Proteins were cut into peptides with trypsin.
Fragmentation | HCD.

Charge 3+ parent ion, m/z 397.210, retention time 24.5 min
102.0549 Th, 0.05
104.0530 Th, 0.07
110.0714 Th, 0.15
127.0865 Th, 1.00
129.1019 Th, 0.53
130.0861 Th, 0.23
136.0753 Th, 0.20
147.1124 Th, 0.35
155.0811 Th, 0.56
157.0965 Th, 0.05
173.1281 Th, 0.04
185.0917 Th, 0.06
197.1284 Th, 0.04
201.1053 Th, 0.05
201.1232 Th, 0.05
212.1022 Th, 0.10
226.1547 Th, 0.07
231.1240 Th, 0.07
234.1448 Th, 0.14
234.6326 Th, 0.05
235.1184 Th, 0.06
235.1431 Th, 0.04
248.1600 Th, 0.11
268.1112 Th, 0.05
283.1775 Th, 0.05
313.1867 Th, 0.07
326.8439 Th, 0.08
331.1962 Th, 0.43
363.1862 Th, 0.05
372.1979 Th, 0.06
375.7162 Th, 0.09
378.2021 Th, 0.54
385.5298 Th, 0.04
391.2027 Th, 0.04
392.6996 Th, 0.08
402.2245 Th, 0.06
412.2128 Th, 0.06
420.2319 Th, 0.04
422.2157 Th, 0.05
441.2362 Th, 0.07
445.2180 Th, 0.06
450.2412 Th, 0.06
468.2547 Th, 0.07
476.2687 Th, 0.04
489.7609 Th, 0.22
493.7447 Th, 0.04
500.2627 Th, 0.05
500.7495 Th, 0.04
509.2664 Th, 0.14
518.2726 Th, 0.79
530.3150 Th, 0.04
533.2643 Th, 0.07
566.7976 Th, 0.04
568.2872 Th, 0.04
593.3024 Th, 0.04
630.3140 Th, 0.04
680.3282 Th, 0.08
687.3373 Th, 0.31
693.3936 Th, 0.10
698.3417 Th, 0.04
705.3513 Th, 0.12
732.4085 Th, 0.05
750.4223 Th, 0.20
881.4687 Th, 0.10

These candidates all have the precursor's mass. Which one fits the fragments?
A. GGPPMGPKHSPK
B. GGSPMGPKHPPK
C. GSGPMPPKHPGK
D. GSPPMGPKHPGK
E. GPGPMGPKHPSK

Choose E, GPGPMGPKHPSK. Count the b and y ions that match: 12 for A, 2 for B, 4 for C, 4 for D and 15 for E.

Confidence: 99%
Marked peaks:
a2	127.0865
y10²⁺	518.2726
b2	155.0811
y11³⁺	378.2021
y1-H2O	129.1019
y3	331.1962
y1	147.1124
y1-NH3	130.0861
y9²⁺	489.7609
y7	750.4223
immonium H	110.0714
y10-H2O²⁺	509.2664
y2	234.1448
y6	693.3936
y8	881.4687
b3	212.1022
y7²⁺	375.7162
y9³⁺	326.8439
y3-H2O	313.1867
int(PK)	226.1547
immonium M	104.0530
y4	468.2547
y8²⁺	441.2362
int(HP)	235.1184
int(PS)	185.0917
y4-H2O	450.2412
y4²⁺	234.6326
y7-H2O	732.4085
int(GPK)	283.1775
y3-H2O²⁺	157.0965
y11²⁺	566.7976
int(GPKH)	420.2319
precursor-H2O³⁺	391.2027